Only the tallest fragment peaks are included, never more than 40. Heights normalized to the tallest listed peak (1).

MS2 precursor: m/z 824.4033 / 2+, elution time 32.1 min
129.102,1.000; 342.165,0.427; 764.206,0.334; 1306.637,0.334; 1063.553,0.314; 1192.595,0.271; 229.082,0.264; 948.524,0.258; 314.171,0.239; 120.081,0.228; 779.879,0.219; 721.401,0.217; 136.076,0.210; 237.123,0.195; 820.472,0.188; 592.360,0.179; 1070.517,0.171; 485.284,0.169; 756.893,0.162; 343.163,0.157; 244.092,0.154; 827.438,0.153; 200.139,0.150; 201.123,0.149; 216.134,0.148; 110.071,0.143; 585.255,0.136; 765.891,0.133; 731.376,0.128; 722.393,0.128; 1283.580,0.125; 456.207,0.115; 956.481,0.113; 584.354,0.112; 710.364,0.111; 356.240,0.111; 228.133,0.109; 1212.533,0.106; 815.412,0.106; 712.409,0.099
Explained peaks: {"y2+": 237.123, "y5+": 592.360, "y6+": 721.401, "y7+": 820.472, "y8+": 948.524, "y9+": 1063.553, "y10+": 1192.595, "y11+": 1306.637, "y12++": 710.364, "b2+": 229.082, "b3+": 342.165, "b4+": 456.207, "b5+": 585.255, "b11+": 1283.580, "b13++": 779.879, "a3+": 314.171, "internal AK": 200.139, "internal LN": 228.133, "internal NE": 244.092, "internal DLN": 343.163, "internal RAK": 356.240, "internal ERAK": 485.284, "F immonium": 120.081}
First choice: (ac)-ADLNEDQVERAKFA
How sure: 0.99
PTMs: acetylation on the N-terminus
Molecular formula: C70H110N20O26
Calculated monoisotopic mass: 1646.7900 Da
Precursor mass error: +1.2 ppm
Matched intensity: 58%
Bond coverage: 11 of 13
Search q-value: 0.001
Taxon: Diaphorina citri
Neutral mass: 1646.792 Da
Residues the ladder does not order: A1-D2, R10-A11

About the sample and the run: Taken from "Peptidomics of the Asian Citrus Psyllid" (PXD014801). Species: Diaphorina citri. Prep note: protease digestion skipped. Instrument | Orbitrap Fusion Lumos.